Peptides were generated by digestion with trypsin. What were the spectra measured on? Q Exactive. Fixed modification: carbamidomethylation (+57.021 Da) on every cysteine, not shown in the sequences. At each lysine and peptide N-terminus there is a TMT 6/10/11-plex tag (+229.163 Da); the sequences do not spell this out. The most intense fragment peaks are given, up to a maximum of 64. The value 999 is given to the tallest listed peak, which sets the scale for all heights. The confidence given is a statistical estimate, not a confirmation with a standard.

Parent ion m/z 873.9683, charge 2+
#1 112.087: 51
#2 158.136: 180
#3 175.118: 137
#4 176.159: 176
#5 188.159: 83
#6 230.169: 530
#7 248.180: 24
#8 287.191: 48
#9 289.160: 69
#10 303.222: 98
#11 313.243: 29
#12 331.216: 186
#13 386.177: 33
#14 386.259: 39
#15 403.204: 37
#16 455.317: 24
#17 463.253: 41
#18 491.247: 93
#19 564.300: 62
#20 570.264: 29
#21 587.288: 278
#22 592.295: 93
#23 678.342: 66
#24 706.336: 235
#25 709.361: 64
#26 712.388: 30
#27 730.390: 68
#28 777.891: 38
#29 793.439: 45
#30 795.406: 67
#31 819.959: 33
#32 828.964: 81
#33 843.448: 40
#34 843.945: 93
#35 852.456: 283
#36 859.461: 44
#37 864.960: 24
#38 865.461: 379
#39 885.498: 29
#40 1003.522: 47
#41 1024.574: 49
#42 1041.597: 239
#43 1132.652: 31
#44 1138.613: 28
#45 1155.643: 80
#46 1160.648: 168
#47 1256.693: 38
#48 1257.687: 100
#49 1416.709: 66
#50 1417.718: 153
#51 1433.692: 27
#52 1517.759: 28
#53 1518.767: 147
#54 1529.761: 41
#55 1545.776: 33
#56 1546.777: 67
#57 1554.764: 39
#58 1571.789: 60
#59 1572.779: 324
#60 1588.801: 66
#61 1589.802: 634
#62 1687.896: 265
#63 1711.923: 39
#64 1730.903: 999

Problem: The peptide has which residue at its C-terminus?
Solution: R = arginine.

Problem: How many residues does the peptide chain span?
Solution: 12 amino acid residues.

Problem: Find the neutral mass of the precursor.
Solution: 1745.922 Da, the result of (m/z minus 1.00728) times 2.

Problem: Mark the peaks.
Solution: 175.12 (y1 +R), 289.16 (y3 +GG), 403.20 (y4 +N), 587.29 (y6 +PS), 1041.60 (y8 +PK), 1155.64 (y9 +N), 1256.69 (y10 +T), 1416.71 (y11 +C), 331.22 (b1 +T), 491.25 (b2 +C), 592.30 (b3 +T), 706.34 (b4 +N), 1160.65 (b6 +PK), 1257.69 (b7 +P), 386.18 (y4-NH3), 570.26 (y6-NH3), 1024.57 (y8-NH3), 1138.61 (y9-NH3), 303.22 (a1), 463.25 (a2), 564.30 (a3), 678.34 (a4), 1132.65 (a6), 864.96 (p-H2O++), 865.46 (p-NH3++), 112.09 (imm R-NH3), 230.17 (cleaved tag)

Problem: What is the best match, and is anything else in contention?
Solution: TCTNPKPSNGGR - very high, 99%

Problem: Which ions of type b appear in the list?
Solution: b1, b2, b3, b4, b6 and b7.

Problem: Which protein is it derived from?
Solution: Uncharacterized protein (NEMVEDRAFT_v1g208719, A7S971), residues 193 to 204.

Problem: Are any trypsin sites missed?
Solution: There are none.

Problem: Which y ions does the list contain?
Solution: y1, y3, y4, y6, y8, y9, y10 and y11.